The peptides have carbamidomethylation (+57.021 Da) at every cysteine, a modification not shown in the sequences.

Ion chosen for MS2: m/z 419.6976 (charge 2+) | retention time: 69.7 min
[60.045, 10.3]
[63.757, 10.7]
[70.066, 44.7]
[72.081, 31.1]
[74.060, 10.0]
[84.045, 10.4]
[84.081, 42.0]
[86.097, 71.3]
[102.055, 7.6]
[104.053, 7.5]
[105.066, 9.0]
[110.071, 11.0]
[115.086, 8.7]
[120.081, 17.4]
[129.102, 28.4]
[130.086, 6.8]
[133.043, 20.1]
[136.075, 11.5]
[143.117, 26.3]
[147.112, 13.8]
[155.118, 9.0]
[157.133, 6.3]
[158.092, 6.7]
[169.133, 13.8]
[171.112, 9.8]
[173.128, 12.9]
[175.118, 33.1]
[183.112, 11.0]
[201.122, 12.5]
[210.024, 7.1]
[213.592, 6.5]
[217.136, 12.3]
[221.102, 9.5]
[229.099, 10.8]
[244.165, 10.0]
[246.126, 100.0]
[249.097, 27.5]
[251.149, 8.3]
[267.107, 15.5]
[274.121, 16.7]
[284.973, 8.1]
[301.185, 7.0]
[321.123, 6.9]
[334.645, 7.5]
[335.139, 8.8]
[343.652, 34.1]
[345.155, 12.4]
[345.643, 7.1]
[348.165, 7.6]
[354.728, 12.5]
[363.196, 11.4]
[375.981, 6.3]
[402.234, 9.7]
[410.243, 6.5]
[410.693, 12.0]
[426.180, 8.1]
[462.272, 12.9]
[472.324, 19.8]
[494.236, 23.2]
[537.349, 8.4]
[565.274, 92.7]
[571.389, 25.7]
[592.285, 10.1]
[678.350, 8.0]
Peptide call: CLAMSTR, strong
Modified residues: only the fixed ones; Elemental formula: C32H59N11O11S2; Calculated mass: 837.3837 Da; Share of listed intensity explained: 39%
Peak assignments:
[60.045, 10.3] <imm S>
[63.757, 10.7] <n/a>
[70.066, 44.7] <n/a>
[72.081, 31.1] <n/a>
[74.060, 10.0] <imm T>
[84.045, 10.4] <n/a>
[84.081, 42.0] <n/a>
[86.097, 71.3] <imm L/I>
[102.055, 7.6] <n/a>
[104.053, 7.5] <imm M>
[105.066, 9.0] <n/a>
[110.071, 11.0] <n/a>
[115.086, 8.7] <n/a>
[120.081, 17.4] <n/a>
[129.102, 28.4] <n/a>
[130.086, 6.8] <n/a>
[133.043, 20.1] <a1>
[136.075, 11.5] <n/a>
[143.117, 26.3] <n/a>
[147.112, 13.8] <n/a>
[155.118, 9.0] <n/a>
[157.133, 6.3] <n/a>
[158.092, 6.7] <y1-NH3>
[169.133, 13.8] <n/a>
[171.112, 9.8] <n/a>
[173.128, 12.9] <n/a>
[175.118, 33.1] <y1>
[183.112, 11.0] <n/a>
[201.122, 12.5] <n/a>
[210.024, 7.1] <n/a>
[213.592, 6.5] <n/a>
[217.136, 12.3] <n/a>
[221.102, 9.5] <n/a>
[229.099, 10.8] <n/a>
[244.165, 10.0] <n/a>
[246.126, 100.0] <a2>
[249.097, 27.5] <n/a>
[251.149, 8.3] <n/a>
[267.107, 15.5] <n/a>
[274.121, 16.7] <b2>
[284.973, 8.1] <n/a>
[301.185, 7.0] <n/a>
[321.123, 6.9] <n/a>
[334.645, 7.5] <n/a>
[335.139, 8.8] <n/a>
[343.652, 34.1] <n/a>
[345.155, 12.4] <b3>
[345.643, 7.1] <n/a>
[348.165, 7.6] <n/a>
[354.728, 12.5] <n/a>
[363.196, 11.4] <y3>
[375.981, 6.3] <n/a>
[402.234, 9.7] <n/a>
[410.243, 6.5] <n/a>
[410.693, 12.0] <parent-H2O++>
[426.180, 8.1] <n/a>
[462.272, 12.9] <n/a>
[472.324, 19.8] <n/a>
[494.236, 23.2] <y4>
[537.349, 8.4] <n/a>
[565.274, 92.7] <y5>
[571.389, 25.7] <n/a>
[592.285, 10.1] <n/a>
[678.350, 8.0] <y6>

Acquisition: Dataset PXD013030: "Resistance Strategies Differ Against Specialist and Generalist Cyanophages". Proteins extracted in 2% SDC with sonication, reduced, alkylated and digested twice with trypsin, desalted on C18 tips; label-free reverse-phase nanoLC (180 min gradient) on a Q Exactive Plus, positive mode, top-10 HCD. Experimental condition: organism: Synechococcus; treatment: cyanophage infection. The protease here was trypsin. Note that fragmentation was by HCD.